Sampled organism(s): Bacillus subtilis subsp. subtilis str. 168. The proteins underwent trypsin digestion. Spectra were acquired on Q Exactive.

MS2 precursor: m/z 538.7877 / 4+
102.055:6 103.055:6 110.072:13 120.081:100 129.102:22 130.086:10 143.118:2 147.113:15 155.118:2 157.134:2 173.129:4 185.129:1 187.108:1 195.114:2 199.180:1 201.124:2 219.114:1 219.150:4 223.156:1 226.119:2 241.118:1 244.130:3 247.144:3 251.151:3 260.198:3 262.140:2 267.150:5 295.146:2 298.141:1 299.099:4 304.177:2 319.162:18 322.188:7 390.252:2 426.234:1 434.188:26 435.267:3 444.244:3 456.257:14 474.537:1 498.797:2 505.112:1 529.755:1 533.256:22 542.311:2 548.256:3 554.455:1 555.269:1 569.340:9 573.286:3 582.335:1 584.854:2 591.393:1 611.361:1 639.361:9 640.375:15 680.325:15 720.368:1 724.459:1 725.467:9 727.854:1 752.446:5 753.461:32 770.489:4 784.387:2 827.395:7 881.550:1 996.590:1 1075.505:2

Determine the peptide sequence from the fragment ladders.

The precursor at m/z 538.7877 with charge 4+ has a neutral mass of 2151.122 Da.

Start at 19.018 (water plus a proton) and follow the y series from the C-terminus:
y1 147.113: +128.095 = K
y2 262.140: +115.027 = D
y3 319.162: +57.022 = G
y4 434.188: +115.026 = D
y5 533.256: +99.068 = V
y6 680.325: +147.069 = F
y7 827.395: +147.070 = F
Taking the last y ion from MH+ leaves 1324.73 = a gap, left open

Series: b; read from: N-terminus; start: a proton (1.007):
b(n) 456.257: +455.250 = a gap, left open
b(n) 569.340: +113.083 = L/I
b(n) 640.375: +71.035 = A
b(n) 753.461: +113.086 = L/I
b(n) 881.550: +128.089 = K
b(n) 996.590: +115.040 = D

b 996.590 plus y 827.395 differs from the neutral mass plus two protons by 329.15 = a gap, left open

What the steps support is [455.250]LALKD[329.15]FFVDGDK; they leave the rest open. L stands for leucine or isoleucine, which have the same mass.

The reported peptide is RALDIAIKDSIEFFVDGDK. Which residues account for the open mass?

455.250: RALD, 455.249 by calculation
329.15: SIE, 329.159 by calculation
Calculated mass 2151.121 Da; observed 2151.122 Da.

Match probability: 0.99
Fragment assignments: 147.113 (y1 +K), 262.140 (y2 +D), 319.162 (y3 +G), 434.188 (y4 +D), 533.256 (y5 +V), 680.325 (y6 +F), 827.395 (y7 +F), 456.257 (b4), 569.340 (b5 +I), 640.375 (b6 +A), 753.461 (b7 +I), 881.550 (b8 +K), 996.590 (b9 +D), 498.797 (b9(2+)), 542.311 (b10(2+) +S), 129.102 (y1-18), 130.086 (y1-17), 244.130 (y2-18), 725.467 (a7), 157.134 (int AL-28), 173.129 (int SI-28), 185.129 (int AL), 201.124 (int SI), 219.150 (int FV-28), 247.144 (int FV), 267.150 (int FF-28), 295.146 (int FF), 444.244 (int IKDS), 102.055 (immonium E), 120.081 (immonium F)